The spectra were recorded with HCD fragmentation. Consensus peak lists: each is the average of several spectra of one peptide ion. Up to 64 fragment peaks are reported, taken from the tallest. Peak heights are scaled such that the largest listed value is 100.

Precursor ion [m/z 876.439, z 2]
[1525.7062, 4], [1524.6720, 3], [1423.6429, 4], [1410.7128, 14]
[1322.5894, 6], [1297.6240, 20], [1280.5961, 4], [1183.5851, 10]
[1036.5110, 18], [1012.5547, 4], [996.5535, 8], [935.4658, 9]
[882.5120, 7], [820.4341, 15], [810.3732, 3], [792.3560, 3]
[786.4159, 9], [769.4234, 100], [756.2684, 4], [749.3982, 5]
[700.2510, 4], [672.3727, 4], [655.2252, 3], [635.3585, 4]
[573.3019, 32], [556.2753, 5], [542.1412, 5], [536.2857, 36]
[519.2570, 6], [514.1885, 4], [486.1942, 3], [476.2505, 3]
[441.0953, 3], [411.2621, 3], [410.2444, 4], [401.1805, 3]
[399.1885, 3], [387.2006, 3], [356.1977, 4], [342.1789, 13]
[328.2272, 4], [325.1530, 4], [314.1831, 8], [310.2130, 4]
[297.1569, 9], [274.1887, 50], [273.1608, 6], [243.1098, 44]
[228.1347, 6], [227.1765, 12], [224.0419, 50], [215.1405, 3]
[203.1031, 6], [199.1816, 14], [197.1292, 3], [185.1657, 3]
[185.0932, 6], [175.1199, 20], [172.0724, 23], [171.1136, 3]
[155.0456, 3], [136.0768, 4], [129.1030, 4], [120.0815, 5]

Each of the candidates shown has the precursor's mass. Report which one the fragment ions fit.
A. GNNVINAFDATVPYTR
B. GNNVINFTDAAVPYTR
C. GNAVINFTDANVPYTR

C, that is, GNAVINFTDANVPYTR.

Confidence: 99%
Marked peaks: 243.1098 [b3], 536.2857 [y4], 172.0724 [b2], 1297.6240 [y11], 175.1199 [y1], 1036.5110 [y9], 820.4341 [y7], 1410.7128 [y12], 342.1789 [b4], 1183.5851 [y10], 935.4658 [y8], 314.1831 [a4], 519.2570 [y4-NH3], 120.0815 [immonium F], 749.3982 [y6], 136.0768 [immonium Y], 1280.5961 [y11-NH3], 325.1530 [b4-NH3], 635.3585 [y5], 155.0456 [b2-NH3], 476.2505 [internal INFT]